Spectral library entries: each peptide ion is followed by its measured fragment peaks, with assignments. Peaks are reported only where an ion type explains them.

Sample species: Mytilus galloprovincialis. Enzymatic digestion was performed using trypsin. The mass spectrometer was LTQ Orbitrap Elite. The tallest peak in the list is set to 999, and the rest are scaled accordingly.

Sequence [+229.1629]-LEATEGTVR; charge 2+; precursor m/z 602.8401
moz=102.055 | RelativeIntensity=71 | ion=immonium E / moz=158.092 | RelativeIntensity=94 | ion=y1-17 /
moz=175.119 | RelativeIntensity=508 | ion=y1 / moz=230.170 | RelativeIntensity=999 | ion=whole tag /
moz=257.161 | RelativeIntensity=76 | ion=y2-17 / moz=274.187 | RelativeIntensity=34 | ion=y2 /
moz=315.258 | RelativeIntensity=99 | ion=a1 / moz=343.254 | RelativeIntensity=71 | ion=b1 /
moz=432.255 | RelativeIntensity=170 | ion=y4 / moz=444.303 | RelativeIntensity=39 | ion=a2 /
moz=472.297 | RelativeIntensity=104 | ion=b2 / moz=543.334 | RelativeIntensity=92 | ion=b3 /
moz=561.297 | RelativeIntensity=35 | ion=y5 / moz=626.367 | RelativeIntensity=42 | ion=b4-18 /
moz=644.381 | RelativeIntensity=136 | ion=b4 / moz=662.342 | RelativeIntensity=48 | ion=y6 /
moz=733.383 | RelativeIntensity=178 | ion=y7 / moz=773.422 | RelativeIntensity=80 | ion=b5 /
moz=830.444 | RelativeIntensity=163 | ion=b6 / moz=862.416 | RelativeIntensity=91 | ion=y8 /
moz=931.483 | RelativeIntensity=49 | ion=b7 / moz=1204.676 | RelativeIntensity=195 | ion=precursor
Estimated confidence: 99%

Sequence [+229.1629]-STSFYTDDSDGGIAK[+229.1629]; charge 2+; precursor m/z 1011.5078
moz=136.075 | RelativeIntensity=100 | ion=immonium Y / moz=230.170 | RelativeIntensity=999 | ion=whole tag /
moz=289.207 | RelativeIntensity=163 | ion=a1 / moz=317.202 | RelativeIntensity=307 | ion=b1 /
moz=376.275 | RelativeIntensity=307 | ion=y1 / moz=390.255 | RelativeIntensity=133 | ion=a2 /
moz=418.250 | RelativeIntensity=161 | ion=b2 / moz=477.287 | RelativeIntensity=166 | ion=a3 /
moz=487.272 | RelativeIntensity=70 | ion=b3-18 / moz=505.282 | RelativeIntensity=328 | ion=b3 /
moz=560.396 | RelativeIntensity=62 | ion=y3 / moz=617.418 | RelativeIntensity=47 | ion=y4 /
moz=624.355 | RelativeIntensity=228 | ion=a4 / moz=634.342 | RelativeIntensity=72 | ion=b4-18 /
moz=652.350 | RelativeIntensity=332 | ion=b4 / moz=674.439 | RelativeIntensity=271 | ion=y5 /
moz=787.419 | RelativeIntensity=137 | ion=a5 / moz=815.414 | RelativeIntensity=125 | ion=b5 /
moz=876.498 | RelativeIntensity=110 | ion=y7 / moz=916.457 | RelativeIntensity=60 | ion=b6 /
moz=991.524 | RelativeIntensity=79 | ion=y8 / moz=1031.486 | RelativeIntensity=108 | ion=b7 /
moz=1146.505 | RelativeIntensity=69 | ion=b8 / moz=1207.591 | RelativeIntensity=150 | ion=y10 /
moz=1348.562 | RelativeIntensity=81 | ion=b10 / moz=1370.650 | RelativeIntensity=84 | ion=y11
Estimated confidence: 99%